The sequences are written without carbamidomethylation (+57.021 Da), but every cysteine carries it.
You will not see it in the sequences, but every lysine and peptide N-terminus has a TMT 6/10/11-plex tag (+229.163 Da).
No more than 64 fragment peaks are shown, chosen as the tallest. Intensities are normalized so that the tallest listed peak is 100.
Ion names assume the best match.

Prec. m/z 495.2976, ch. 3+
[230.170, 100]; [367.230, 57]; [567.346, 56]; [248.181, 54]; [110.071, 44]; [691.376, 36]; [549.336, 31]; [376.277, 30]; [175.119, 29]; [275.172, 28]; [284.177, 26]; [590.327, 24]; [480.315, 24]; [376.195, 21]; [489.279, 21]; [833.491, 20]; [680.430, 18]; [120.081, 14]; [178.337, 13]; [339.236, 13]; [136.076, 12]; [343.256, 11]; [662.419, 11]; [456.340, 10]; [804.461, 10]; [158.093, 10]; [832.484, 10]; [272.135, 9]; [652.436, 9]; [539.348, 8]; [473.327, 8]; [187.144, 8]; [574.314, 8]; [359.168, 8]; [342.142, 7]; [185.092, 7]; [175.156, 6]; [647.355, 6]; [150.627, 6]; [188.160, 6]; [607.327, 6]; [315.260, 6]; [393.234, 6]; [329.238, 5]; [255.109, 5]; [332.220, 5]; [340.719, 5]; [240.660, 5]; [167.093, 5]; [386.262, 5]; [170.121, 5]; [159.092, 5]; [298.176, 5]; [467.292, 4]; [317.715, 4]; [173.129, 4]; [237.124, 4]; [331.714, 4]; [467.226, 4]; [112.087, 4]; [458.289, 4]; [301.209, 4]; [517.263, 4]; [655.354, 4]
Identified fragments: imm(H) 110.07 | imm(R-NH3) 112.09 | y1-NH3 158.09 | y1 175.12 | whole tag 230.17 | b2++ 240.66 | y2-NH3 272.14 | b3-H2O++ 275.17 | b3++ 284.18 | b4-H2O++ 331.71 | a1 339.24 | b4++ 340.72 | y3-NH3 359.17 | b1 367.23 | y3 376.20 | b2 480.32 | y4 489.28 | a3 539.35 | b3-H2O 549.34 | b3 567.35 | y5 590.33 | a4 652.44 | b4-H2O 662.42 | b4 680.43 | y6 691.38 | y7 804.46
Proposed peptide: HLSLLTTLSNR, 99%
Precursor error: -0.8 ppm; Bonds covered: 9 of 10; From protein: Vitamin D-binding protein (GC, P02774); Residues: 208-218; Precursor neutral mass: 1482.871 Da; Stretches of unproven order: S9-N10

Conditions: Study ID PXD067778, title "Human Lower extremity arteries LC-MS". Organism: Homo sapiens. Sample details: material: lower extremity artery. enzyme=trypsin. The instrument in this experiment was TripleTOF 5600; ions were fragmented by HCD.